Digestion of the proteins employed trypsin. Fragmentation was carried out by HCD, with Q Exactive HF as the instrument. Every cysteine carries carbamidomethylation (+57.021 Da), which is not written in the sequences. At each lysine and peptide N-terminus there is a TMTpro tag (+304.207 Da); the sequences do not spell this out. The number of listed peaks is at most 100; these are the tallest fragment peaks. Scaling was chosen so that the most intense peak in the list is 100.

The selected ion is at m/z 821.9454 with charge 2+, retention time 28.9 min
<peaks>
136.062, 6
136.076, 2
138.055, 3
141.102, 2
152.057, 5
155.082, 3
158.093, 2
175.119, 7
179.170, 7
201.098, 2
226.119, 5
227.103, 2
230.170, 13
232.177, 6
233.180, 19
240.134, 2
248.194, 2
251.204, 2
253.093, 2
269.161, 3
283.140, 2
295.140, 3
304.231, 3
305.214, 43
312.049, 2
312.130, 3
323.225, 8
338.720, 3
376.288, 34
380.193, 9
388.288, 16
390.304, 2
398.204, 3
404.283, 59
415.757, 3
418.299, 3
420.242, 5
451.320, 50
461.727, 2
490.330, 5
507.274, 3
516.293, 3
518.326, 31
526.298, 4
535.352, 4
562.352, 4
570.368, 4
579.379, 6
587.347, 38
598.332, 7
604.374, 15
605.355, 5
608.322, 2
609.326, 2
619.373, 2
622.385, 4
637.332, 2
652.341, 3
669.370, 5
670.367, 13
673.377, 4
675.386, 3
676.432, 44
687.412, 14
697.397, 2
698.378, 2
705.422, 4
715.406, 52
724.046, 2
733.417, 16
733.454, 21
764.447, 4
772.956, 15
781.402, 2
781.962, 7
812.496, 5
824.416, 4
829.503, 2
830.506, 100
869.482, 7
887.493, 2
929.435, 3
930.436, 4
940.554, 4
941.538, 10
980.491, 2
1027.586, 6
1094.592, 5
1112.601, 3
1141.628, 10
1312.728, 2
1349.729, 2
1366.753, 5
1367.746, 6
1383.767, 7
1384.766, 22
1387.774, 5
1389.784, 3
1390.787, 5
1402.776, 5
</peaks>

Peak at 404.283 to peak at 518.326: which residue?
Difference 114.043, in line with asparagine (N) (residue mass 114.043).

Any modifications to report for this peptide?
Yes, this peptide carries phosphorylation on S3.

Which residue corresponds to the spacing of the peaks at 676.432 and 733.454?
Peak-to-peak difference 57.022; matches glycine (G), residue mass 57.021.

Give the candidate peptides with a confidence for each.
VNS(ph)QPGPQK (99%)

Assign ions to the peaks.
- 155.082: internal-PG
- 226.119: internal-QP
- 283.140: internal-QPG
- 305.214: intact tag
- 376.288: a1
- 380.193: internal-QPGP
- 404.283: b1
- 415.757: y5++
- 451.320: y1
- 490.330: a2
- 518.326: b2
- 562.352: y2-NH3
- 579.379: y2
- 587.347: b3-H3PO4
- 676.432: y3
- 715.406: b4-H3PO4
- 733.454: y4
- 772.956: precursor-H3PO4++
- 830.506: y5
- 869.482: b6-H3PO4
- 941.538: y6-NH3
- 1027.586: y7-H3PO4
- 1094.592: b8-H3PO4
- 1141.628: y8-H3PO4

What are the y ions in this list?
y1, y2, y3, y4 and y5.

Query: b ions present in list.
b1 and b2.

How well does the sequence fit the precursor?
The calculated m/z comes out at 821.9441, for an error of +1.6 ppm.